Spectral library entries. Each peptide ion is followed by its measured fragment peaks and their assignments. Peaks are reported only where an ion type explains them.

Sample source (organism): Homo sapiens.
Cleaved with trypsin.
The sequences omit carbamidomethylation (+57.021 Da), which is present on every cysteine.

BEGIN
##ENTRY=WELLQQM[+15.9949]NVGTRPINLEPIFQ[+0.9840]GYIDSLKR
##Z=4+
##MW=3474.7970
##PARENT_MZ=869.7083
peak_mz;I %;annotation
120.081;37;imm. F
136.076;22;imm. Y
159.092;31;imm. W
175.118;15;y_1+
183.149;28;internal-PI-CO
201.122;8;internal-SL
211.145;17;internal-PI
228.135;8;internal-IN
288.136;11;a_2+
316.128;40;b_2+
429.215;18;b_3+
476.261;7;y_8++
503.333;13;y_4+
542.289;9;b_4+
618.360;20;y_5+
731.448;13;y_6+
894.500;17;y_7+
945.017;13;y_16-H2O++
951.522;100;y_8+
1080.571;42;y_9+
1159.634;18;y_20++
1227.644;62;y_10+
1339.727;14;y_23++
1437.774;40;y_12+
END
Chance of being right: 98%

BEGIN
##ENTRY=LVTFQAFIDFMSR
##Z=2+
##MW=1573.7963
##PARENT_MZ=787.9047
peak_mz;I %;annotation
120.081;65;imm. F
175.120;30;y_1+
185.165;73;a_2+
213.161;31;b_2+
377.184;24;internal-TFQ
655.296;30;y_5+
768.370;43;y_6+
915.444;57;y_7+
986.473;100;y_8+
1114.521;50;y_9+
1261.608;42;y_10+
1362.672;47;y_11+
END
Chance of being right: 99%